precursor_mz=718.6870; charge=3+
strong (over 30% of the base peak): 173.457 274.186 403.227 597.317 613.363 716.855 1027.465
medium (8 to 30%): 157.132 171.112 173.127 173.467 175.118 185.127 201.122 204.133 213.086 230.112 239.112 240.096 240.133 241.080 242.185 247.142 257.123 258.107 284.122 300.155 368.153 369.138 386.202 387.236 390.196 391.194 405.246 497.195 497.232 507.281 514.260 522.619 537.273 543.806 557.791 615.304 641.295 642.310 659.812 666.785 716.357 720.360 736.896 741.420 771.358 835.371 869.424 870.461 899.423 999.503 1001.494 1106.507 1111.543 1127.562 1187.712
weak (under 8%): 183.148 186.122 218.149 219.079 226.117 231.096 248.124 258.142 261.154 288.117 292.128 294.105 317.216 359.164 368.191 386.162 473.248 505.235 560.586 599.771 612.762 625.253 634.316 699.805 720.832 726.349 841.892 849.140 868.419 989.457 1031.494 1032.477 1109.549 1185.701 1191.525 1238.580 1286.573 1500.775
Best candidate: KEQQQEQQQEEQPLEVR
How sure: near certain, 99%
PTMs: none; Molecular formula: C88H144N28O35; Theoretical neutral mass: 2153.0349 Da; Mass error: +2.0 ppm; Backbone bonds with an ion: 14 of 16; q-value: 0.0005; Order taken from the database: K1-E2, P13-L14
Labelled peaks:
175.12  y1
240.13  b2-H2O
258.14  b2
274.19  y2
368.15  internal EQQ-H2O
368.19  b3-H2O
386.16  internal EQQ
386.20  b3
403.23  y3
497.23  b4-NH3
505.24  b8-H2O 2+
514.26  b4
613.36  y5
642.31  b5
741.42  y6
771.36  b6
870.46  y7
899.42  b7
999.50  y8
1027.47  b8
1109.55  y9-H2O
1127.56  y9

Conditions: Recorded for this sample: organism: mouse gut microbiome with Escherichia coli spike-in; material: feces peptides spiked with E. coli peptides; treatment: 13C-labeled E. coli peptide spike-in; dose: 50 atom% 13C. Cleaved with trypsin. Fragmentation: HCD; instrument: Orbitrap Fusion.